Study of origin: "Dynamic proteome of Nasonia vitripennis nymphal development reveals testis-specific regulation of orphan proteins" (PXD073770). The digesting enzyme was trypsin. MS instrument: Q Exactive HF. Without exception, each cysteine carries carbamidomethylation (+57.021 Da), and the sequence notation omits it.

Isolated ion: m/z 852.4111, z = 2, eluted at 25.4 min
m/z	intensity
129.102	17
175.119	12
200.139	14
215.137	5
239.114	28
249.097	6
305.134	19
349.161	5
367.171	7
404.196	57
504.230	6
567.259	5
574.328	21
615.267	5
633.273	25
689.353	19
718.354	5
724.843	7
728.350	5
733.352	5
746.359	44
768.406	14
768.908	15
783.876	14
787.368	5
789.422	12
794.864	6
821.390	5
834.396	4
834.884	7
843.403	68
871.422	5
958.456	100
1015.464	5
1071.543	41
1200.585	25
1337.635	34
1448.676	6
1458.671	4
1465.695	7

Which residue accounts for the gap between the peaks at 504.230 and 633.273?
The residue matching the gap of 129.043 is glutamate (E), residue mass 129.043.

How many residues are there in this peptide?
Its length is 15 residues.

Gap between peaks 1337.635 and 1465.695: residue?
Observed 128.060, residue mass 128.059, matched to glutamine (Q).

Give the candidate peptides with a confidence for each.
HTQHELPGDDLTQGR
How sure: 99%
Alternatives: none

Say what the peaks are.
958.46 y(9); 843.40 b(7); 746.36 b(6); 1071.54 y(10); 1337.64 y(12); 239.11 b(2); 1200.59 y(11); 633.27 b(5); 574.33 y(5); 689.35 y(6); 783.88 y(14)^2; 175.12 y(1); 1465.70 y(13); 367.17 b(3); 724.84 y(13)-NH3^2; 504.23 b(4); 1448.68 y(13)-NH3; 349.16 b(3)-H2O; 1015.46 b(9); 733.35 y(13)^2; 728.35 b(6)-H2O; 215.14 LT internal; 615.27 b(5)-H2O

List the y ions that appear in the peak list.
y1, y5, y6, y9, y10, y11, y12, y13 and y14.

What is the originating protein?
Vitellogenin domain-containing protein (A0A7M7G105), residues 299 to 313; number of other genes with the same peptide: 1.

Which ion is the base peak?
m/z 958.456 is due to y(9), that is, the last 9 residues (PGDDLTQGR), charge 1+.